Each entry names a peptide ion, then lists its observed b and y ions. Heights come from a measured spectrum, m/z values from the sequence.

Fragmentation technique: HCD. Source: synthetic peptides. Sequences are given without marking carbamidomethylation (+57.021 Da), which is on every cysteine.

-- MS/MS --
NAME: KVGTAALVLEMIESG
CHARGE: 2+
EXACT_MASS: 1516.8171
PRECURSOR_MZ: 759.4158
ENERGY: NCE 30
163.071  0.28 (y_2); 292.114  0.18 (y_3); 370.737  0.10 (b_8(2+)); 427.279  0.13 (b_9(2+)); 491.800  0.36 (b_10(2+)); 528.314  0.12 (b_6);
536.238  0.09 (y_5); 557.320  0.12 (b_11(2+)); 641.398  0.24 (b_7); 740.466  0.23 (b_8); 853.551  0.31 (b_9); 982.593  0.92 (b_10);
1113.634  1.00 (b_11); 1226.718  0.26 (b_12)

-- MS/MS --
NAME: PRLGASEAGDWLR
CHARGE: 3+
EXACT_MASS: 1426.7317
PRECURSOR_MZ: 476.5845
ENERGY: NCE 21
175.119  0.07 (y_1); 237.645  0.03 (y_3(2+)); 248.156  0.02 (b_5(2+)); 254.161  0.03 (b_2); 288.203  0.10 (y_2); 291.672  0.10 (b_6(2+));
295.158  0.02 (y_4(2+)); 323.669  0.06 (y_5(2+)); 356.193  0.56 (b_7(2+)); 359.188  0.26 (y_6(2+)); 391.711  0.55 (b_8(2+)); 420.222  0.09 (b_9(2+));
423.709  0.02 (y_7(2+)); 467.225  0.06 (y_8(2+)); 474.282  0.25 (y_3); 477.736  0.18 (b_10(2+)); 495.304  0.16 (b_5); 570.775  0.04 (b_11(2+));
582.336  0.15 (b_6); 589.309  0.24 (y_4); 627.317  0.02 (b_12(2+)); 646.331  1.00 (y_5); 711.378  0.48 (b_7); 717.368  0.51 (y_6);
782.416  0.08 (b_8); 846.410  0.05 (y_7); 954.464  0.02 (b_10)

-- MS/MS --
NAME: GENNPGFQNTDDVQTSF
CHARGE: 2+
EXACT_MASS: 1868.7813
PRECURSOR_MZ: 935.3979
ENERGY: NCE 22
253.118  0.47 (y_2); 354.166  0.78 (y_3); 415.157  1.00 (b_4); 482.225  0.54 (y_4); 716.300  0.38 (b_7); 844.358  0.41 (b_8);
1388.571  0.56 (b_13); 1455.639  0.81 (y_13); 1516.630  0.50 (b_14)

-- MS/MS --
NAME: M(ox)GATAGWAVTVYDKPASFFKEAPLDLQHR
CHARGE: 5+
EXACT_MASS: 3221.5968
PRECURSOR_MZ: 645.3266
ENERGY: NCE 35
175.119  0.46 (y_1); 205.064  0.38 (b_2); 276.101  0.27 (b_3); 277.164  0.12 (y_4(2+)); 312.178  0.17 (y_2); 334.677  0.04 (y_5(2+));
377.149  0.07 (b_4); 439.746  0.33 (y_7(2+)); 440.236  0.38 (y_3); 448.186  0.07 (b_5); 475.264  0.09 (y_8(2+)); 505.208  0.13 (b_6);
553.320  0.47 (y_4); 603.833  0.06 (y_10(2+)); 668.347  0.28 (y_5); 677.367  0.06 (y_11(2+)); 691.287  0.12 (b_7); 721.372  0.06 (y_18(3+));
754.395  0.12 (y_19(3+)); 762.324  0.16 (b_8); 781.432  0.18 (y_6); 788.078  0.06 (y_20(3+)); 794.418  0.09 (y_13(2+)); 829.936  0.12 (y_14(2+));
878.462  1.00 (y_15(2+)); 878.484  1.00 (y_7); 942.510  0.07 (y_16(2+)); 949.521  0.34 (y_8); 1078.564  0.27 (y_9); 1081.555  0.10 (y_18(2+));
1206.659  0.08 (y_10)

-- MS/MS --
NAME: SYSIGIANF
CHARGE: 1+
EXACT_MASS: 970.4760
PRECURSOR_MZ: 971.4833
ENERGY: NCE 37
166.086  0.10 (y_1); 251.103  1.00 (b_2); 280.129  0.25 (y_2); 338.135  0.62 (b_3); 351.166  0.06 (y_3); 508.240  0.15 (b_5)

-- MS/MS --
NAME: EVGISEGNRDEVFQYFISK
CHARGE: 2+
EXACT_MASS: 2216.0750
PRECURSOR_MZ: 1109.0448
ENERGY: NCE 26
147.113  0.12 (y_1); 234.145  1.00 (y_2); 347.229  0.66 (y_3); 494.297  0.64 (y_4); 657.361  0.53 (y_5); 780.868  0.66 (b_14(2+));
785.419  0.18 (y_6); 862.400  0.75 (b_15(2+)); 932.488  0.19 (y_7); 935.934  0.82 (b_16(2+)); 992.476  0.17 (b_17(2+)); 994.989  0.19 (y_17(2+));
1035.992  0.15 (b_18(2+)); 1044.523  0.25 (y_18(2+)); 1285.602  0.21 (b_12)

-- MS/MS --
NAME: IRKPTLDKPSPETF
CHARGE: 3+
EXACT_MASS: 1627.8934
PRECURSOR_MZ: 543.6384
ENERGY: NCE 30
166.086  1.00 (y_1); 267.134  0.86 (y_2); 270.192  0.06 (b_2); 355.240  0.05 (b_6(2+)); 398.287  0.10 (b_3); 412.753  0.09 (b_7(2+));
476.801  0.13 (b_8(2+)); 493.229  0.06 (y_4); 525.327  0.06 (b_9(2+)); 568.843  0.33 (b_10(2+)); 681.891  0.99 (b_12(2+)); 732.414  0.64 (b_13(2+));
824.499  0.21 (b_7); 920.436  0.06 (y_8); 952.594  0.09 (b_8)

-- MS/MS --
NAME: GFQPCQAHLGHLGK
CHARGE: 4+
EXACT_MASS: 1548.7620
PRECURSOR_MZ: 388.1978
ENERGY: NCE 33
147.113  0.78 (y_1); 159.113  0.04 (y_3(2+)); 204.134  1.00 (y_2); 205.097  0.45 (b_2); 227.642  0.03 (y_4(2+)); 256.153  0.03 (y_5(2+));
312.695  0.06 (y_6(2+)); 317.218  0.57 (y_3); 333.156  0.04 (b_3); 381.224  0.25 (y_7(2+)); 406.545  0.36 (y_11(3+)); 416.743  0.16 (y_8(2+));
454.277  0.17 (y_4); 511.299  0.68 (y_5); 560.788  0.40 (y_10(2+)); 624.383  0.63 (y_6); 761.442  0.24 (y_7); 832.479  0.16 (y_8)

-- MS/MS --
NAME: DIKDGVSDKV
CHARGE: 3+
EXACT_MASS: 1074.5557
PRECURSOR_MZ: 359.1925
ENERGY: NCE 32
118.086  0.11 (y_1); 224.624  0.12 (y_4(2+)); 229.118  0.13 (b_2); 246.181  0.95 (y_2); 357.213  0.08 (b_3); 361.208  0.40 (y_3);
424.230  0.11 (y_8(2+)); 448.240  1.00 (y_4); 472.240  0.09 (b_4); 529.262  0.66 (b_5); 604.330  0.04 (y_6); 719.357  0.09 (y_7)

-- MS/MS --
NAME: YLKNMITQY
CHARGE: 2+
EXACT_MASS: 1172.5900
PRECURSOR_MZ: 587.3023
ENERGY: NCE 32
182.081  1.00 (y_1); 277.155  0.30 (b_2); 310.140  0.33 (y_2); 325.670  0.07 (b_5(2+)); 405.250  0.10 (b_3); 411.187  0.22 (y_3);
432.736  0.10 (b_7(2+)); 519.293  0.29 (b_4); 650.333  0.97 (b_5); 763.417  0.67 (b_6); 864.465  0.29 (b_7); 897.450  0.63 (y_7);
992.523  0.10 (b_8); 1010.534  0.10 (y_8)

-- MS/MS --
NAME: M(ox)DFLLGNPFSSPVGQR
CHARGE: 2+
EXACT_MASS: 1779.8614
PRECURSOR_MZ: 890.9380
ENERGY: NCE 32
175.119  0.05 (y_1); 263.070  0.38 (b_2); 303.178  0.02 (y_2); 360.199  0.10 (y_3); 410.138  0.82 (b_3); 487.756  0.03 (y_9(2+));
523.222  0.22 (b_4); 544.778  0.01 (y_10(2+)); 556.320  0.24 (y_5); 636.306  0.06 (b_5); 643.352  0.15 (y_6); 693.328  0.03 (b_6);
730.384  0.15 (y_7); 807.371  0.03 (b_7); 877.453  0.06 (y_8); 974.505  1.00 (y_9); 1051.492  0.01 (b_9); 1088.548  0.18 (y_10);
1138.524  0.01 (b_10); 1145.570  0.79 (y_11); 1258.654  0.37 (y_12); 1371.738  0.12 (y_13); 1518.806  0.02 (y_14); 1633.833  0.01 (y_15)

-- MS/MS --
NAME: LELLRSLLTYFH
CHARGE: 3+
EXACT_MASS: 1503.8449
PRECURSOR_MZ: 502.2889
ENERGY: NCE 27
156.077  0.26 (y_1); 243.134  0.29 (b_2); 284.132  0.01 (y_4(2+)); 303.145  0.09 (y_2); 340.674  0.01 (y_5(2+)); 356.218  0.02 (b_3);
356.721  0.01 (b_6(2+)); 413.263  0.02 (b_7(2+)); 466.208  0.06 (y_3); 518.782  0.03 (y_8(2+)); 567.256  0.11 (y_4); 575.324  0.15 (y_9(2+));
631.866  1.00 (y_10(2+)); 680.340  0.07 (y_5); 696.388  0.52 (y_11(2+)); 712.435  0.04 (b_6); 825.519  0.07 (b_7); 938.603  0.02 (b_8)

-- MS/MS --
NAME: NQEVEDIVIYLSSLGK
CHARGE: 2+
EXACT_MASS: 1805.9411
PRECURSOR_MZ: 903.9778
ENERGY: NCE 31
147.113  0.24 (y_1); 204.134  0.07 (y_2); 243.109  1.00 (b_2); 317.218  0.05 (y_3); 372.151  0.49 (b_3); 404.250  0.09 (y_4);
491.282  0.24 (y_5); 604.350  0.29 (y_11(2+)); 604.366  0.29 (y_6); 767.430  0.32 (y_7); 880.514  0.24 (y_8); 979.582  0.35 (y_9);
1092.666  0.07 (y_10); 1207.693  0.16 (y_11); 1336.736  0.34 (y_12); 1435.804  0.14 (y_13); 1564.847  0.08 (y_14)

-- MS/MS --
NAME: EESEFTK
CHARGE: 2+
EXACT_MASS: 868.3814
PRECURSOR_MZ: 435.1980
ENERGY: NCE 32
147.113  0.51 (y_1); 248.160  0.81 (y_2); 259.092  0.04 (b_2); 306.155  0.04 (y_5(2+)); 395.229  0.83 (y_3); 524.271  0.24 (y_4);
611.304  1.00 (y_5); 740.346  0.08 (y_6)